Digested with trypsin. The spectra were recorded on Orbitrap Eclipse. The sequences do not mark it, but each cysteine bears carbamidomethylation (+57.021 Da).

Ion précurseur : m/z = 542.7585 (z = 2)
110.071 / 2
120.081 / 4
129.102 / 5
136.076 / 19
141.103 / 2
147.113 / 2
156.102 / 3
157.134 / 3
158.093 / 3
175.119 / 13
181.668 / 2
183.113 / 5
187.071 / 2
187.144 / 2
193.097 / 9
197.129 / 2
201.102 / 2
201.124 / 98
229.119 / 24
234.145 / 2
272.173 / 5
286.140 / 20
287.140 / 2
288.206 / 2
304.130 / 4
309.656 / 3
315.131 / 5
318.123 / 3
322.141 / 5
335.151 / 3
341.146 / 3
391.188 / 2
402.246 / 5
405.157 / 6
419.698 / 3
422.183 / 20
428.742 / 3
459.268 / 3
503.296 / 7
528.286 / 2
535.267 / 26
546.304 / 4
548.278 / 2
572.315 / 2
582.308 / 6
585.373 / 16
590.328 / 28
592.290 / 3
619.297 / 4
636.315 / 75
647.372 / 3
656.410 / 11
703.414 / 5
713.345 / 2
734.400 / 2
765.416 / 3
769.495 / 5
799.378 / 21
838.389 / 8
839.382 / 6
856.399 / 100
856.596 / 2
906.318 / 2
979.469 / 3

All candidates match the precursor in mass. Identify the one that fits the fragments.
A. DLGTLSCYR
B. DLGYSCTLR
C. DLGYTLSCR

C

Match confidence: firm, 99%
Matched peaks: 175.119 y1, 335.151 y2, 422.183 y3, 535.267 y4, 636.315 y5, 799.378 y6, 856.399 y7, 229.119 b2, 286.140 b3, 158.093 y1-NH3, 318.123 y2-NH3, 405.157 y3-NH3, 309.656 y5-H2O^2+, 391.188 y6-H2O^2+, 838.389 y7-H2O, 419.698 y7-H2O^2+, 201.124 a2, 304.130 GYT-H2O internal, 322.141 GYT internal, 136.076 imm. Y